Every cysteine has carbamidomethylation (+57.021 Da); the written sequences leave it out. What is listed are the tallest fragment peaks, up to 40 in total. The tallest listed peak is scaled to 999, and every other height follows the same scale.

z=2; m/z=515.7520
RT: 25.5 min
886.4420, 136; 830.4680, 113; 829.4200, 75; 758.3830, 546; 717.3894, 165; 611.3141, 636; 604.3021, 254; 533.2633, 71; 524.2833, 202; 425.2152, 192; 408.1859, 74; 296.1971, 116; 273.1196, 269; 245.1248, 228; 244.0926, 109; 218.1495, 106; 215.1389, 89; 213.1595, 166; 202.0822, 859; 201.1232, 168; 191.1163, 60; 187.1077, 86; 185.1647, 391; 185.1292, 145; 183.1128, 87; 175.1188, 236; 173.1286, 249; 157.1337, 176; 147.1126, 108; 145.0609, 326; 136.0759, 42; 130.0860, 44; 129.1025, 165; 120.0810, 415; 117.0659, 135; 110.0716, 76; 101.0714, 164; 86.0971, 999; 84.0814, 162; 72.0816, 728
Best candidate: SGGAFSVSYR (prob. 0.99)
Theoretical neutral mass: 1029.4880 Da
Precursor mass error: +1.4 ppm
Intensity explained: 55%
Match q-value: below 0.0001
From protein: ABC transporter ATP-binding protein (CCNA_00188, A0A0H3C4N4)
Protein positions: 261-270
Protein's organism: Caulobacter vibrioides
Precursor neutral mass: 1029.489 Da
Stretches of unproven order: S1-G2, S8-Y9
Fragment matches:
imm. V: 72.08
a2: 117.07
imm. F: 120.08
imm. Y: 136.08
b2: 145.06
y1: 175.12
SV internal: 187.11
b3: 202.08
a4: 245.12
b4: 273.12
y3-NH3: 408.19
y3: 425.22
y4: 524.28
y5: 611.31
y6: 758.38
y7: 829.42
y8: 886.44

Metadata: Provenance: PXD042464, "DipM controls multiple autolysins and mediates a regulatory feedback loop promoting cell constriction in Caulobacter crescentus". Sample species: Caulobacter vibrioides. Experimental condition: strain: NA1000 derivative; material: cells; extract: anti-FLAG co-immunoprecipitation after formaldehyde crosslinking. Protein digestion was performed with trypsin. Spectra from Q Exactive Plus, fragmentation method HCD.